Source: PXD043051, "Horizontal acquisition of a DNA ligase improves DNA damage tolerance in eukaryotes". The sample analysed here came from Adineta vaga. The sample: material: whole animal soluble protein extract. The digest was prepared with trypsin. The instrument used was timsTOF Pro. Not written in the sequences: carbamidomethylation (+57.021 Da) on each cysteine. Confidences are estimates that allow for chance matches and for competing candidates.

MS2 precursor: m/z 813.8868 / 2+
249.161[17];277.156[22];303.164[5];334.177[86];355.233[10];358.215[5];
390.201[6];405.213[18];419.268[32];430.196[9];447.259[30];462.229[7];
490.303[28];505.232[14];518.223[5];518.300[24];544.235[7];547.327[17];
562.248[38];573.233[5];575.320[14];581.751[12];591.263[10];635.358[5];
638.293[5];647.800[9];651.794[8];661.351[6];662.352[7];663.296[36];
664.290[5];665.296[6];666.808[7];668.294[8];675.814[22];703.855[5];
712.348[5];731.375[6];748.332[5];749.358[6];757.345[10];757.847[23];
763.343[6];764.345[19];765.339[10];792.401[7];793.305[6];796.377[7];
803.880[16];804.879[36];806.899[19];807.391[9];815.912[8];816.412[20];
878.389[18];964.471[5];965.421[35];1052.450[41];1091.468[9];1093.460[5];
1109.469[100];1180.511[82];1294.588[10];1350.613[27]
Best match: LYGLAGSSNTTGDDQK [very high]
Modifications: none
Elemental formula: C67H107N19O28
Theoretical neutral mass: 1625.7533 Da
Precursor mass error: +3.5 ppm
Matched intensity: 76%
Backbone bonds with an ion: 13 of 15
Measured neutral mass: 1625.759 Da
Order not shown by the fragments: D14-K16
Assigned peaks:
249.161[17] <a2>;277.156[22] <b2>;303.164[5] <?>;334.177[86] <b3>;355.233[10] <?>;358.215[5] <?>;
390.201[6] <y3>;405.213[18] <internal YGLA>;419.268[32] <a4>;430.196[9] <?>;447.259[30] <b4>;462.229[7] <?>;
490.303[28] <a5>;505.232[14] <y4>;518.223[5] <?>;518.300[24] <b5>;544.235[7] <y5-H2O>;547.327[17] <a6>;
562.248[38] <y5>;573.233[5] <?>;575.320[14] <b6>;581.751[12] <y12-H2O++>;591.263[10] <?>;635.358[5] <?>;
638.293[5] <y13-H2O++>;647.800[9] <?>;651.794[8] <?>;661.351[6] <?>;662.352[7] <b7>;663.296[36] <y6>;
664.290[5] <?>;665.296[6] <?>;666.808[7] <y14-H2O++>;668.294[8] <?>;675.814[22] <y14++>;703.855[5] <?>;
712.348[5] <?>;731.375[6] <b8-H2O>;748.332[5] <y15-H2O++>;749.358[6] <?>;757.345[10] <y15++>;757.847[23] <?>;
763.343[6] <?>;764.345[19] <y7>;765.339[10] <?>;792.401[7] <?>;793.305[6] <?>;796.377[7] <?>;
803.880[16] <?>;804.879[36] <precursor-H2O++>;806.899[19] <?>;807.391[9] <?>;815.912[8] <?>;816.412[20] <?>;
878.389[18] <y8>;964.471[5] <b10>;965.421[35] <y9>;1052.450[41] <y10>;1091.468[9] <y11-H2O>;1093.460[5] <?>;
1109.469[100] <y11>;1180.511[82] <y12>;1294.588[10] <?>;1350.613[27] <y14>